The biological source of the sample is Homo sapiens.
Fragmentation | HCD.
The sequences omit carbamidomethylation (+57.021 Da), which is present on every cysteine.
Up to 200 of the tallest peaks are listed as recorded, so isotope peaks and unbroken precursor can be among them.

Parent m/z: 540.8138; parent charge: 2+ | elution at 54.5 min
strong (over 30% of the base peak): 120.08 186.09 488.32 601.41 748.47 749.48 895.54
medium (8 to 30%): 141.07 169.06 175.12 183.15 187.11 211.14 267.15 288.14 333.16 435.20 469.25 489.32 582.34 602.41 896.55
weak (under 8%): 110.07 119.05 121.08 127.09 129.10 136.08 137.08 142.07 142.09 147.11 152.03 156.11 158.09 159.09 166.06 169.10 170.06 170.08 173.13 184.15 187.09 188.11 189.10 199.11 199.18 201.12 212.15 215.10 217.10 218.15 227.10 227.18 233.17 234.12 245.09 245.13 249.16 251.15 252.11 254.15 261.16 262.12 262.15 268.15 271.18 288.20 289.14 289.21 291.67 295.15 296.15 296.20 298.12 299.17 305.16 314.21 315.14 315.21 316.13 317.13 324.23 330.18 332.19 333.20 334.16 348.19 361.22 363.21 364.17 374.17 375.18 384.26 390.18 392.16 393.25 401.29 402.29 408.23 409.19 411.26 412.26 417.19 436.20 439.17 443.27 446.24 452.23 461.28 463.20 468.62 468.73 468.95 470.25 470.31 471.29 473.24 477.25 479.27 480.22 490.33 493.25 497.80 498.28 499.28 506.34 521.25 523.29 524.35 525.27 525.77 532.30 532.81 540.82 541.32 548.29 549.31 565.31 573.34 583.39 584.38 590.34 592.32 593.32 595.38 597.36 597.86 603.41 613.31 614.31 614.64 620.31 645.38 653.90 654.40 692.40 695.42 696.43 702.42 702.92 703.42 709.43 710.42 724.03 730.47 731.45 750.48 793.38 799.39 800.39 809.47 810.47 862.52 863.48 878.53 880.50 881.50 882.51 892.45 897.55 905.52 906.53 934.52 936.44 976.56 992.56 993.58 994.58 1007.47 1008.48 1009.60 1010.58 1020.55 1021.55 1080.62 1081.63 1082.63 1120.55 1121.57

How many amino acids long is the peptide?
9 residues long.

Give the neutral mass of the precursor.
1079.613 Da = 2 × (m/z − 1.00728).

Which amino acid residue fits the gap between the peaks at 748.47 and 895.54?
Observed 147.07, residue mass 147.07, matched to phenylalanine (F).

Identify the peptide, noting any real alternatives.
ANFFLSLIR (high, 99%)

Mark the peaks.
immonium F (120.08), immonium F 13C (121.08), a2 (158.09), b2-NH3 (169.06), b2-NH3 13C (170.06), internal LS-CO (173.13), y1 (175.12), b2 (186.09), b2 13C (187.09), internal LI-CO (199.18), internal LS (201.12), internal LI (227.18), internal FL-CO (233.17), internal NF-CO (234.12), internal FL (261.16), internal NF (262.12), internal FF-CO (267.15), internal FF-CO 13C (268.15), y2-NH3 (271.18), y2 (288.20), y2 13C (289.21), internal FF (295.15), internal FF 13C (296.15), internal LSL-H2O (296.20), a3 (305.16), internal LSL (314.21), b3-H2O (315.14), internal LSL 13C (315.21), b3-NH3 (316.13), b3-NH3 13C (317.13), internal FLS-H2O (330.18), b3 (333.16), b3 13C (334.16), internal FLS (348.19), y3-NH3 (384.26), y3 (401.29), y3 13C (402.29), internal FFL (408.23), internal NFF (409.19), a4 (452.23), internal FLSL (461.28), b4-NH3 (463.20), y4-H2O (470.31), y4-NH3 (471.29), b4 (480.22), y4 (488.32), y4 13C (489.32), y4 13C2 (490.33), precursor-NH3++ (532.30), precursor-NH3++ 13C (532.81), precursor++ (540.82), precursor++ 13C (541.32), y5-H2O (583.39), y5-NH3 (584.38), y5 (601.41), y5 13C (602.41), y5 13C2 (603.41), y6-H2O (730.47), y6-NH3 (731.45), y6 (748.47), y6 13C (749.48), y6 13C2 (750.48), y7 (895.54), y7 13C (896.55), y7 13C2 (897.55), y8-NH3 (992.56), precursor (1080.62), precursor 13C (1081.63), precursor 13C2 (1082.63)

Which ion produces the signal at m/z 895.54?
m/z: 895.54 | Ion: y7 | Description: the last 7 residues (FFLSLIR), charge 1+

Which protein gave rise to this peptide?
Carbohydrate sulfotransferase 8 (CHST8, Q9H2A9), residues 355 to 363.